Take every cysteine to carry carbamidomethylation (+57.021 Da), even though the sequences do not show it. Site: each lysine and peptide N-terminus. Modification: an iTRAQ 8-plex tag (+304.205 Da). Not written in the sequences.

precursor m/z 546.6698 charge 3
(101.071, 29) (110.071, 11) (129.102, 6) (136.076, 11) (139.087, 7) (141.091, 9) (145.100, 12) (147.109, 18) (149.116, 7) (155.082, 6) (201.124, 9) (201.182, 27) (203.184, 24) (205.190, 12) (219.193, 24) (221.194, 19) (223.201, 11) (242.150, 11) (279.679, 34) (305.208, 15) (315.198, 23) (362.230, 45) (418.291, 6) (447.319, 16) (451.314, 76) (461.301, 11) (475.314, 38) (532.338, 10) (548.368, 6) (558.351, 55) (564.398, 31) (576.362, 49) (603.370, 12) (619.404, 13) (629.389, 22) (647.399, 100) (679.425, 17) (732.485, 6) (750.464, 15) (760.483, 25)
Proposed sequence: GITALQADIK
Chance of being right: 99%
Lower-ranked matches: none
Modifications: only the fixed ones | Molecular formula: C59[13C]14H128N18[15N]2O21 | Error: -6.0 ppm | Explained intensity: 65% | Cleavages seen: 9 of 9 | Neutral mass: 1636.988 Da | Order not shown by the fragments: none
Interpreted peaks:
(101.071, 29)[immonium Q] (110.071, 11)[?] (129.102, 6)[?] (136.076, 11)[?] (139.087, 7)[?] (141.091, 9)[?] (145.100, 12)[?] (147.109, 18)[?] (149.116, 7)[?] (155.082, 6)[?] (201.124, 9)[?] (201.182, 27)[?] (203.184, 24)[?] (205.190, 12)[?] (219.193, 24)[?] (221.194, 19)[?] (223.201, 11)[?] (242.150, 11)[internal LQ] (279.679, 34)[?] (305.208, 15)[whole tag] (315.198, 23)[?] (362.230, 45)[b1] (418.291, 6)[?] (447.319, 16)[a2] (451.314, 76)[y1] (461.301, 11)[?] (475.314, 38)[b2] (532.338, 10)[?] (548.368, 6)[a3] (558.351, 55)[b3-H2O] (564.398, 31)[y2] (576.362, 49)[b3] (603.370, 12)[?] (619.404, 13)[a4] (629.389, 22)[b4-H2O] (647.399, 100)[b4] (679.425, 17)[y3] (732.485, 6)[a5] (750.464, 15)[y4] (760.483, 25)[b5]

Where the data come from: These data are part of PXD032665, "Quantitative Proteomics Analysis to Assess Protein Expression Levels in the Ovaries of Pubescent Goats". Biological source: Capra hircus. The digest was prepared with trypsin. The mass spectrometer was Q Exactive HF.